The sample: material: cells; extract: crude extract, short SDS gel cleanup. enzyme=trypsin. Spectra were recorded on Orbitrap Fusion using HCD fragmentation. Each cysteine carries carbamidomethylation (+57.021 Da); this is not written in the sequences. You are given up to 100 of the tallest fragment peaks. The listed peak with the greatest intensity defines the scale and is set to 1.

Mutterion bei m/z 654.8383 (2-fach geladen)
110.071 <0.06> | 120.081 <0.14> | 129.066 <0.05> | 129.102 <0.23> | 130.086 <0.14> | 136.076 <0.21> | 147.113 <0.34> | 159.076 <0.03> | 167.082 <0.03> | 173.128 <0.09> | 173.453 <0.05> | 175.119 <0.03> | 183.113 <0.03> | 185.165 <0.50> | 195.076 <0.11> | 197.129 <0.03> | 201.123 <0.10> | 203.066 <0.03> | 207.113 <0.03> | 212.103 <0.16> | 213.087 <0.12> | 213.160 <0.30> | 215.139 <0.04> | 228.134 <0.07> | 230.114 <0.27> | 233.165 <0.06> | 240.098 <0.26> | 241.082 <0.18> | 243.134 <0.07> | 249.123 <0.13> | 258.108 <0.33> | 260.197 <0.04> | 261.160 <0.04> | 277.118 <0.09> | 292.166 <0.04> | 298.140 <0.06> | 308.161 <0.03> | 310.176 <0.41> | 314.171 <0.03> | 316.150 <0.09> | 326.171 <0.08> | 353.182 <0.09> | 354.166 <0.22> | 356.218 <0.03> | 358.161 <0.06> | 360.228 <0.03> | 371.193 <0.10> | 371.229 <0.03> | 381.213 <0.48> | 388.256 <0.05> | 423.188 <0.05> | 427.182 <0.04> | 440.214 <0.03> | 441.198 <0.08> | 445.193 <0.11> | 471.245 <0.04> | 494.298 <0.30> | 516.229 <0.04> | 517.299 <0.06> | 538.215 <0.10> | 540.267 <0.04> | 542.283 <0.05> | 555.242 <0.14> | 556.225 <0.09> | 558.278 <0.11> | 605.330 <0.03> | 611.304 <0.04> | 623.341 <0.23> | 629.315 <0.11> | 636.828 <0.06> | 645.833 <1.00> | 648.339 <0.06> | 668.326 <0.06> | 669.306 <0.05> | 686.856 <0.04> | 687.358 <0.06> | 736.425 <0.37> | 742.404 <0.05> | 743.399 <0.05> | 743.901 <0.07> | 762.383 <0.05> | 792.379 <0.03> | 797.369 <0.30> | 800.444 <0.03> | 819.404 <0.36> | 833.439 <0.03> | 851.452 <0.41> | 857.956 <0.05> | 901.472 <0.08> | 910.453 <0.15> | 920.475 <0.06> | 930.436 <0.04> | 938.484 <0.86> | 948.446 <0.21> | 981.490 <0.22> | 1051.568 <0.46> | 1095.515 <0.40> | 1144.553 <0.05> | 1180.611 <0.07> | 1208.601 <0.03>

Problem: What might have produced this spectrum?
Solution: QELSDLEIAYK
Confidence: very high, 99%

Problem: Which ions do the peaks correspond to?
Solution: 129.10 (y1-H2O), 130.09 (y1-NH3), 136.08 (Imm-Y), 147.11 (y1), 173.13 (internal LS-CO), 183.11 (internal LS-H2O), 201.12 (internal LS), 203.07 (internal SD), 215.14 (internal EL-CO), 230.11 (a2), 240.10 (b2-H2O), 241.08 (b2-NH3), 243.13 (internal EL), 258.11 (b2), 292.17 (y2-H2O), 298.14 (internal LSD-H2O), 310.18 (y2), 314.17 (internal EIA), 316.15 (internal LSD), 353.18 (b3-H2O), 354.17 (b3-NH3), 356.22 (internal LEI), 358.16 (internal DLE), 371.19 (b3), 381.21 (y3), 440.21 (b4-H2O), 441.20 (b4-NH3), 445.19 (internal ELSD), 471.25 (internal DLEI), 494.30 (y4), 555.24 (b5-H2O), 556.23 (b5-NH3), 605.33 (y5-H2O), 623.34 (y5), 645.83 (precursor-H2O^2), 668.33 (b6-H2O), 669.31 (b6-NH3), 736.43 (y6), 797.37 (b7-H2O), 833.44 (y7-H2O), 851.45 (y7), 910.45 (b8-H2O), 920.48 (y8-H2O), 938.48 (y8), 981.49 (b9-H2O), 1051.57 (y9), 1144.55 (b10-H2O), 1180.61 (y10)

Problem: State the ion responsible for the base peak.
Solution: The peak at m/z 645.833 is the ion precursor-H2O^2, which here means the whole peptide after loss of water.

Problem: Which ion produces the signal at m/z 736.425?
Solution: m/z 736.425 is labelled y6, which refers to the last 6 residues (LEIAYK), charge 1+.

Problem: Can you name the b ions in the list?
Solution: b2 and b3.